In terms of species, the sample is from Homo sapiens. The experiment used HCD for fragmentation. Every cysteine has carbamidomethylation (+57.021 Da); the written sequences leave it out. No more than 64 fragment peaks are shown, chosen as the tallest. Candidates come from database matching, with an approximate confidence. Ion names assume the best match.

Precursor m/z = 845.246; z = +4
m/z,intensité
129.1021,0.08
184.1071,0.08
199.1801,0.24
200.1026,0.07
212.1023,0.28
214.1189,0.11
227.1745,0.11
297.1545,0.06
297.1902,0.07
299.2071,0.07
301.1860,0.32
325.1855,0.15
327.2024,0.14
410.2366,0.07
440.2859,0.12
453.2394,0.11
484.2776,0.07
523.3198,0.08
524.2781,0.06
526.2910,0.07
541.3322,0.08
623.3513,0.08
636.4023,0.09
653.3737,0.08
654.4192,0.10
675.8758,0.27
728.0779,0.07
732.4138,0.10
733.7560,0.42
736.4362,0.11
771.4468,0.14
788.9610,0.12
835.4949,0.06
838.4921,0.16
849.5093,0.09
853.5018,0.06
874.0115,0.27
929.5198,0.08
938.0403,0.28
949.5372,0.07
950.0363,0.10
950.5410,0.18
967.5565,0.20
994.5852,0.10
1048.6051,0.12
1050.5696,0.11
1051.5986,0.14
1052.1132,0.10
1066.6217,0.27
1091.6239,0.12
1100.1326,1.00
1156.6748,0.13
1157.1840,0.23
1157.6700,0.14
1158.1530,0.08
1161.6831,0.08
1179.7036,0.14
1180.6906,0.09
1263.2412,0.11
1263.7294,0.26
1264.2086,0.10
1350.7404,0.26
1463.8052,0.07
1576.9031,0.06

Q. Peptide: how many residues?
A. Its length is 33 residues.

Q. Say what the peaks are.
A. y12 (1350.7404), y12²⁺ (675.8758), y13 +L (1463.8052), y13²⁺ (732.4138), y14 +L (1576.9031), y14²⁺ (788.9610), y15²⁺ +V (838.4921), y16²⁺ +A (874.0115), y17²⁺ +Q (938.0403), y18²⁺ +I (994.5852), y19²⁺ +N (1051.5986), y20²⁺ +P (1100.1326), y20³⁺ (733.7560), y21²⁺ +L (1156.6748), y21³⁺ (771.4468), y24²⁺ +GGV (1263.2412), b2 +LL (227.1745), b5 +GGV (440.2859), b6 +T (541.3322), b7 +I (654.4192), b9 +AQ (853.5018), b11 +GG (967.5565), b12 +V (1066.6217), b13 +L (1179.7036), y5-NH3 (526.2910), y17-NH3²⁺ (929.5198), y20-NH3²⁺ (1091.6239), b6-H2O (523.3198), b7-H2O (636.4023), b9-H2O (835.4949), b11-H2O (949.5372), b11-NH3 (950.5410), b12-H2O (1048.6051), b13-H2O (1161.6831), a2 (199.1801), internal PN-CO (184.1071), internal AQ (200.1026), internal PN (212.1023), internal GGV (214.1189), internal LPN (325.1855), internal LGGV (327.2024), internal PNIQA (524.2781), internal PNIQAV (623.3513), y21²⁺ 13C (1157.1840)

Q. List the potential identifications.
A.
  LLGGVTIAQGGVLPNIQAVLLPKKTESHKPGKN 0.99

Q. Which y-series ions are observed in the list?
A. y12, y13, y14, y15, y16, y17, y18, y19, y20, y21 and y24.

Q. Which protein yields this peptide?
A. Histone H2A type 2-B (H2AC21, Q8IUE6), residues 97 to 129.

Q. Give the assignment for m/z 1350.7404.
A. The signal at m/z 1350.7404 corresponds to y12, namely the last 12 residues (PKKTESHKPGKN), charge 1+.

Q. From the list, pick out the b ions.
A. b2, b5, b6, b7, b9, b11, b12 and b13.